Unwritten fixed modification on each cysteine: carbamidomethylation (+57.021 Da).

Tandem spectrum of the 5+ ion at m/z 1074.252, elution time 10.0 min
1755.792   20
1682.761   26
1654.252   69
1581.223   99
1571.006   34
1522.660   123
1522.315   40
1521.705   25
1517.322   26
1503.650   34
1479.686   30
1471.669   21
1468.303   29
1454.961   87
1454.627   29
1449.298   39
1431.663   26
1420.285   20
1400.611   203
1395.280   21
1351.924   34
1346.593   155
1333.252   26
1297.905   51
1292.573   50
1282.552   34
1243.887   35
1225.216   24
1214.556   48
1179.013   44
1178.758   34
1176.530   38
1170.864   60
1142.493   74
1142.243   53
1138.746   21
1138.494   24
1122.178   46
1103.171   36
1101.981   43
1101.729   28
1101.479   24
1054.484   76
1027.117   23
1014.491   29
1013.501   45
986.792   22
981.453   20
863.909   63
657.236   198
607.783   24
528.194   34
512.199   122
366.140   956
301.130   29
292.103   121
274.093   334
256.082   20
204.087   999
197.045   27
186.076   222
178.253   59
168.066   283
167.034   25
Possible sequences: unidentified

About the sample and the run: The sample was taken from Homo sapiens. Conditions of this sample: material: blood plasma IgG; clinical group: healthy control. Digestion was done with trypsin. Recorded with HCD fragmentation (instrument: Orbitrap Fusion Lumos).